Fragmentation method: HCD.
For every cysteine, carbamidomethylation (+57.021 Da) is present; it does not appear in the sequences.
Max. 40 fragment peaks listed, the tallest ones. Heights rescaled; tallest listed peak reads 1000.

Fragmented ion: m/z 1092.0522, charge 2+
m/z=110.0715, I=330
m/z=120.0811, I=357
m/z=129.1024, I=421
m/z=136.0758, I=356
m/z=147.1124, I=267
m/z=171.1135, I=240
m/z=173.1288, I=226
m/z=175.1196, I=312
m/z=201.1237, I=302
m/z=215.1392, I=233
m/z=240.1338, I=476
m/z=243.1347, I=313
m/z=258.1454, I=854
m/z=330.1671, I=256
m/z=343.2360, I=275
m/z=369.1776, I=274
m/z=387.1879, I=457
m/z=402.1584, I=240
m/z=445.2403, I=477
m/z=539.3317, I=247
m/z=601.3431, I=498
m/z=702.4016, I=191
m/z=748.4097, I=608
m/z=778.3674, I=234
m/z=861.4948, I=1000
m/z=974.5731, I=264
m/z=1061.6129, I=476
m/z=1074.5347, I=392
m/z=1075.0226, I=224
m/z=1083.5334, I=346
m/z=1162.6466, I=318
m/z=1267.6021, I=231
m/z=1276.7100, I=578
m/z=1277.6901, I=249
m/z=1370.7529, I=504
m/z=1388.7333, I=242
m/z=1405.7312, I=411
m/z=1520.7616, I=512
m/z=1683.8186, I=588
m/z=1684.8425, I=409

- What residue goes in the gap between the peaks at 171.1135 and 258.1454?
  For a gap of 87.0319, the match is serine (S), with residue mass 87.0320.

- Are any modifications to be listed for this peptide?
  No modification to report.

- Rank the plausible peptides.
  LGSLEYDENTSIIFRPNSK - strong, 95%

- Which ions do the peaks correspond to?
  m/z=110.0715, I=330 ?
m/z=120.0811, I=357 imm(F)
m/z=129.1024, I=421 y1-H2O
m/z=136.0758, I=356 imm(Y)
m/z=147.1124, I=267 y1
m/z=171.1135, I=240 b2
m/z=173.1288, I=226 internal SL-CO
m/z=175.1196, I=312 ?
m/z=201.1237, I=302 internal SL
m/z=215.1392, I=233 internal LE-CO
m/z=240.1338, I=476 b3-H2O
m/z=243.1347, I=313 internal LE
m/z=258.1454, I=854 b3
m/z=330.1671, I=256 internal SLE
m/z=343.2360, I=275 ?
m/z=369.1776, I=274 ?
m/z=387.1879, I=457 internal GSLE
m/z=402.1584, I=240 ?
m/z=445.2403, I=477 y4
m/z=539.3317, I=247 ?
m/z=601.3431, I=498 y5
m/z=702.4016, I=191 ?
m/z=748.4097, I=608 y6
m/z=778.3674, I=234 b7
m/z=861.4948, I=1000 y7
m/z=974.5731, I=264 y8
m/z=1061.6129, I=476 y9
m/z=1074.5347, I=392 ?
m/z=1075.0226, I=224 ?
m/z=1083.5334, I=346 parent-NH3 2+
m/z=1162.6466, I=318 y10
m/z=1267.6021, I=231 ?
m/z=1276.7100, I=578 y11
m/z=1277.6901, I=249 ?
m/z=1370.7529, I=504 ?
m/z=1388.7333, I=242 y12-NH3
m/z=1405.7312, I=411 y12
m/z=1520.7616, I=512 y13
m/z=1683.8186, I=588 y14
m/z=1684.8425, I=409 ?

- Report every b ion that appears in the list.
  b2, b3 and b7.

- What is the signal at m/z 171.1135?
  m/z: 171.1135 | Ion: b2 | Description: the first 2 residues (LG), charge 1+

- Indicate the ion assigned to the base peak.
  Peak at m/z 861.4948, assigned y7: the last 7 residues (IFRPNSK), charge 1+.